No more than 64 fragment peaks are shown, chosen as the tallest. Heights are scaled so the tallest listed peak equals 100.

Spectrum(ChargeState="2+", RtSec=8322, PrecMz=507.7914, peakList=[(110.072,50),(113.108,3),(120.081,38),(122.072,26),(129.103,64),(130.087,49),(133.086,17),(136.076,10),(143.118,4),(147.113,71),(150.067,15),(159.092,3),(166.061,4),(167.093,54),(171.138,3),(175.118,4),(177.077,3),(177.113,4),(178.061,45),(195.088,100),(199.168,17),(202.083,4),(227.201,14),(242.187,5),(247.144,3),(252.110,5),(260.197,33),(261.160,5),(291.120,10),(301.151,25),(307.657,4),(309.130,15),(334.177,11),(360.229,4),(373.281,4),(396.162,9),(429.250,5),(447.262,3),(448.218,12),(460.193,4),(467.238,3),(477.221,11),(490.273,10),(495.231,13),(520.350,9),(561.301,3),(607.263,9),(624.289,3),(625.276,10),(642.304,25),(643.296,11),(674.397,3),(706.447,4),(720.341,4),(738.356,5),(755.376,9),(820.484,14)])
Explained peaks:
y1	147.113
y2	260.197
y3	373.281
y4	520.350
y6	706.447
y7	820.484
b2	195.088
b3	309.130
b4	396.162
b5	495.231
b6	642.304
b7	755.376
y1-H2O	129.103
y1-NH3	130.087
y2-H2O	242.187
b2-H2O	177.077
b3-H2O	291.120
b5-H2O	477.221
b6-H2O	624.289
b6-NH3	625.276
b7-NH3	738.356
a2	167.093
a5	467.238
int NS	202.083
int VF	247.144
int HN	252.110
int FL	261.160
int NSV	301.151
int SVF	334.177
int VFL	360.229
int SVFL	447.262
int NSVF	448.218
imm(H)	110.072
imm(F)	120.081
Proposed peptide: GHNSVFLLK
Confidence: very high, 99%
Monoisotopic mass: 1013.5658 Da
Precursor error: +2.4 ppm
Bond coverage: 7 of 8
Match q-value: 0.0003
Neutral mass: 1013.568 Da

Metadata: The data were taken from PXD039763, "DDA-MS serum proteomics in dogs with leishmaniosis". Sample species: Canis lupus familiaris. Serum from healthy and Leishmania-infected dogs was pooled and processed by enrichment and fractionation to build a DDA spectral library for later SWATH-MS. Sample conditions: material: serum; extract: SCX elution 100 mM NH4HCO3. The protease here was trypsin. These spectra were measured on Q Exactive.